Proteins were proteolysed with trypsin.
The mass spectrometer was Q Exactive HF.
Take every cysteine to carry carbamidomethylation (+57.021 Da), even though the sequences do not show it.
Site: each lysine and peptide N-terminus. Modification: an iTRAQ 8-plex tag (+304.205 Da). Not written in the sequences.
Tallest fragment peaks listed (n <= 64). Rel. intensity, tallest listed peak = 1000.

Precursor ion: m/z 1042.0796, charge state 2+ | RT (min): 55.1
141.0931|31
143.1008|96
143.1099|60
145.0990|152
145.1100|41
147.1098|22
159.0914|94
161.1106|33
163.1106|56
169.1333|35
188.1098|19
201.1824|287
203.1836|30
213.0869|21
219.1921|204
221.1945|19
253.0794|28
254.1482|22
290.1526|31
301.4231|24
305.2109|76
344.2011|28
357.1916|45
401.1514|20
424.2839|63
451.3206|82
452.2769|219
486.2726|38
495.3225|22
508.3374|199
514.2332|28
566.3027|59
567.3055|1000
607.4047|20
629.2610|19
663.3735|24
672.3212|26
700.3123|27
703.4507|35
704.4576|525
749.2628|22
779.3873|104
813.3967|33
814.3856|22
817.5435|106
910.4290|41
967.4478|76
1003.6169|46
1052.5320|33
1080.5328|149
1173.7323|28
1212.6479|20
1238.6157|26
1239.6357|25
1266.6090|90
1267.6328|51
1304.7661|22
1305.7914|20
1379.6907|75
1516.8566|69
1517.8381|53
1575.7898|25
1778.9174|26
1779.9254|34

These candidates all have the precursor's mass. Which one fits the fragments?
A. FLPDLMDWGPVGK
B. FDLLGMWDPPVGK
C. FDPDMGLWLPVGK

Answer: C
Matched b and y ions stand at 7 for A, 9 for B and 18 for C.

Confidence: firm
Fragment annotation: y1 +K = 451.3206 | y2 +G = 508.3374 | y3 +V = 607.4047 | y4 +P = 704.4576 | y5 +L = 817.5435 | y6 +W = 1003.6169 | y8 +GL = 1173.7323 | y9 +M = 1304.7661 | y11 +PD = 1516.8566 | b1 +F = 452.2769 | b2 +D = 567.3055 | b4 +PD = 779.3873 | b5 +M = 910.4290 | b6 +G = 967.4478 | b7 +L = 1080.5328 | b8 +W = 1266.6090 | b9 +L = 1379.6907 | b11 +PV = 1575.7898 | a1 = 424.2839 | a7 = 1052.5320 | a8 = 1238.6157 | int DP = 213.0869 | int PVG = 254.1482 | int GLW = 357.1916 | int PDMGL = 514.2332 | int PDMGLW = 700.3123 | imm W = 159.0914 | cleaved tag = 305.2109